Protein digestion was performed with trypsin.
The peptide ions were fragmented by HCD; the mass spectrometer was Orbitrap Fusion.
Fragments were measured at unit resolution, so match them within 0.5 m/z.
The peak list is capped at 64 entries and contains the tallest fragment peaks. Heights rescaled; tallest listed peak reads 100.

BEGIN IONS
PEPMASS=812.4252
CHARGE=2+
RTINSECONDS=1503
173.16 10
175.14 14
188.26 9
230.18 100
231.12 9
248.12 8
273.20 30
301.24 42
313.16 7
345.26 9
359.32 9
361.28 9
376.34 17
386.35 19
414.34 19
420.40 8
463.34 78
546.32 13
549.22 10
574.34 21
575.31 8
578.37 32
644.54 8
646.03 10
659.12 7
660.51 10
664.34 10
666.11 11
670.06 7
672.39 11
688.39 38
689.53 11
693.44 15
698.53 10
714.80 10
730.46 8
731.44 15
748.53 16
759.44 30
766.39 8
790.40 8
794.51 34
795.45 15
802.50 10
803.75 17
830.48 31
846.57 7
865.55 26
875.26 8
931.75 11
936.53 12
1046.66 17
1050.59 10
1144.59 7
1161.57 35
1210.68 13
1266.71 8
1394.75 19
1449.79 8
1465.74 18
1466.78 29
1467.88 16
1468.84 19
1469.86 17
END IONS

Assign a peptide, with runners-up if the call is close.
(tmt)-ALC(cam)NAATDDSK(tmt) (99%)

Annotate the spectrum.
y1 = 376.34; y2 = 463.34; y3 = 578.37; y4 = 693.44; y5 = 794.51; y6 = 865.55; y7 = 936.53; y8 = 1050.59; y9 = 1210.68; b1 = 301.24; b2 = 414.34; b3 = 574.34; b4 = 688.39; b5 = 759.44; b6 = 830.48; b8 = 1046.66; b9 = 1161.57; y1-NH3 = 359.32; b9-NH3 = 1144.59; a1 = 273.20; a2 = 386.35; a3 = 546.32; a4 = 660.51; a5 = 731.44; a6 = 802.50; p-H2O++ = 803.75; b3 isotope = 575.31; b4 isotope = 689.53; y5 isotope = 795.45

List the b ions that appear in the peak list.
b1, b2, b3, b4, b5, b6, b8 and b9.